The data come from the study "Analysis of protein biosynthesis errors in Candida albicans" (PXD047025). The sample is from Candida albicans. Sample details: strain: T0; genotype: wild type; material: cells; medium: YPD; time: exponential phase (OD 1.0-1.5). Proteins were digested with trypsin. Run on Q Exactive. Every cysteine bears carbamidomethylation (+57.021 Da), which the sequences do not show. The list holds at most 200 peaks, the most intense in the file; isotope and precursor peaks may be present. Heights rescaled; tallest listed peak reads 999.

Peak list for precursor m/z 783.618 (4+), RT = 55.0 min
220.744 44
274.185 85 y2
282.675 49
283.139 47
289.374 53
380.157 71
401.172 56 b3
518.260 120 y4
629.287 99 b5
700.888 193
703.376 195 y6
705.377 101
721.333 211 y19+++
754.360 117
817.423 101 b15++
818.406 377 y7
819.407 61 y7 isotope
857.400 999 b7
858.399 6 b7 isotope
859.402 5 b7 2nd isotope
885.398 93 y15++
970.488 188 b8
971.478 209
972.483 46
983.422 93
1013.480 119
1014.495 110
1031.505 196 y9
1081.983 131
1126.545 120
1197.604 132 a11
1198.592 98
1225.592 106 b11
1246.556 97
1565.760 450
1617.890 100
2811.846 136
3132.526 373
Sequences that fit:
  REDEVLDIPTGHSLACCFNVDGKDEVR [high, 90%]
Modifications: only the fixed ones; Explained intensity: 52%